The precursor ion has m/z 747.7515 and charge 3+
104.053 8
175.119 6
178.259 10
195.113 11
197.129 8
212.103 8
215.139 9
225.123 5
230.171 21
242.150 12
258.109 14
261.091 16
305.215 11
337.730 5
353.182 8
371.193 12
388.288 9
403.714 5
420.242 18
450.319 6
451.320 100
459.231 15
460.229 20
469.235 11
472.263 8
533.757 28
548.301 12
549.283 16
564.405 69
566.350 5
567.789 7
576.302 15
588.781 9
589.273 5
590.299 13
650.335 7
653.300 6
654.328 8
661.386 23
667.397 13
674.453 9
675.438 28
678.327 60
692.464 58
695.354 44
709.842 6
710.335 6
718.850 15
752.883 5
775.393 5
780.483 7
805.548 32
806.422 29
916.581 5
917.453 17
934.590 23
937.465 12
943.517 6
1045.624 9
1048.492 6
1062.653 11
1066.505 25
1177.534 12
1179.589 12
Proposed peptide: DEEK(tmtpro)MELQEIQLK(tmtpro)
Estimated confidence: low
Runners-up: DEEK(tmtpro)MEIQEIQLK(tmtpro) [low]
Leucine and isoleucine cannot be told apart here.
Fragment annotation under the best match:
104.053 immonium M
242.150 int(LQ)
258.109 int(QE)
261.091 int(ME)
305.215 tag ion
353.182 int(ELQ-H2O)
371.193 int(ELQ)
403.714 b4++
451.320 y1
460.229 b5-H2O++
469.235 b5++
533.757 b6++
564.405 y2
590.299 b7++
654.328 b8++
674.453 y3-H2O
675.438 y3-NH3
692.464 y3
709.842 b9-H2O++
710.335 b9-NH3++
718.850 b9++
775.393 b10++
805.548 y4
806.422 b4
916.581 y5-H2O
934.590 y5
937.465 b5
1045.624 y6-NH3
1048.492 b6-H2O
1062.653 y6
1066.505 b6
1179.589 b7

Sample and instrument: The specimen is from Mus musculus. The sample: material: heart. The digestion used trypsin. The mass spectrometer used was Orbitrap Fusion Lumos, with HCD as the fragmentation method.